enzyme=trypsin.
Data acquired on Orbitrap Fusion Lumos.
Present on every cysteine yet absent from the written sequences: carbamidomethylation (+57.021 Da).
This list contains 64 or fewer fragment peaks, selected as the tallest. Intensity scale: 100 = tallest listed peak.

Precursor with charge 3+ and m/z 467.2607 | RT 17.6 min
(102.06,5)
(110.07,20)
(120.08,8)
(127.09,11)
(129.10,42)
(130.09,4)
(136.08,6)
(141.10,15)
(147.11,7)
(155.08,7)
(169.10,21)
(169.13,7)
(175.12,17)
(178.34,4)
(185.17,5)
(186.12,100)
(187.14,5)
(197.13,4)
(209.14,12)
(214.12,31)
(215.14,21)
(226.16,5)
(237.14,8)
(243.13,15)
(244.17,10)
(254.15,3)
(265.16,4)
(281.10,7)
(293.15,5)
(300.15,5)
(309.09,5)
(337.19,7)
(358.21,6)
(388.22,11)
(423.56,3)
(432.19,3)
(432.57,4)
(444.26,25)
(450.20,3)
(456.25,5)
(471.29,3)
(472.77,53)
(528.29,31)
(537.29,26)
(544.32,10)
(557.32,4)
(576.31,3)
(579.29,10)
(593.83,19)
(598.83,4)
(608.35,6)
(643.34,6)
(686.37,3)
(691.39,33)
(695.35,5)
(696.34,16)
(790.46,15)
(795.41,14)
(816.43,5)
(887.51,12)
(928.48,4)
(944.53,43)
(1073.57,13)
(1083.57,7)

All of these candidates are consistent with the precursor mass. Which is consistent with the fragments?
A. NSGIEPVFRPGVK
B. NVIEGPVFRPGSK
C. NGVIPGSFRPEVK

Option B, NVIEGPVFRPGSK. The b and y ion matches total 1 for A, 14 for B and 3 for C.

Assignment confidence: 99%
Annotated peaks: E immonium at 102.06; F immonium at 120.08; internal GP-CO at 127.09; y1-H2O at 129.10; y1-NH3 at 130.09; y1 at 147.11; internal GP at 155.08; internal PV-CO at 169.13; a2 at 186.12; internal PV at 197.13; b2 at 214.12; internal IE-CO at 215.14; internal IE at 243.13; internal GPV at 254.15; internal IEG at 300.15; y4 at 388.22; y8^2+ at 444.26; b4 at 456.25; y9^2+ at 472.77; y10-H2O^2+ at 528.29; y10^2+ at 537.29; y5 at 544.32; y11^2+ at 593.83; y6 at 691.39; y7 at 790.46; y8 at 887.51; y9 at 944.53; y10 at 1073.57